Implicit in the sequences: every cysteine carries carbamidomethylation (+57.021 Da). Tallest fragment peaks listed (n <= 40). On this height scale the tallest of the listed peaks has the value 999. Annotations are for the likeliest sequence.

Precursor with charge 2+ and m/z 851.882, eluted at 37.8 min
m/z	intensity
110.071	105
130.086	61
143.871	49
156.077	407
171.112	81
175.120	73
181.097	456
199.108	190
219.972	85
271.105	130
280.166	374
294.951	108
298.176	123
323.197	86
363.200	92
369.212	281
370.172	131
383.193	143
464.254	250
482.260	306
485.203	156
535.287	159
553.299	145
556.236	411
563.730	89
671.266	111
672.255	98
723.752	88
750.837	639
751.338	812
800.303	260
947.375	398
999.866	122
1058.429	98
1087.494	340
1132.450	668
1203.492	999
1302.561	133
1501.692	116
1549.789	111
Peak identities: 156.08 [y1 +H]; 271.11 [y2 +D]; 370.17 [y3 +V]; 485.20 [y4 +D]; 556.24 [y5 +A]; 671.27 [y6 +D]; 800.30 [y7 +E]; 947.38 [y8 +F]; 1132.45 [y10 +GQ]; 1203.49 [y11 +A]; 1302.56 [y12 +V]; 750.84 [y14^2+ +PT]; 383.19 [b4-H2O]; 482.26 [b5-H2O]; 553.30 [b6-H2O]; 171.11 [internal-VA]; 181.10 [internal-TP-H2O]; 199.11 [internal-TP]; 280.17 [internal-PTV-H2O]; 298.18 [internal-PTV]; 369.21 [internal-PTVA]; 110.07 [imm H]; 751.34 [y14^2+ isotope]
Call: TTPTVAGQFEDADVDH, 0.99
Mods: none; Chemical formula: C72H107N19O29; Theoretical neutral mass: 1701.7482 Da; Matched intensity: 79%; Protein: Methylosome subunit pICln (CLNS1A, P54105); Taxon: Homo sapiens; Residues whose order the peaks leave open: P3-T4, G7-Q8

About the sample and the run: The sample material stems from Homo sapiens. Peptides were fragmented with HCD.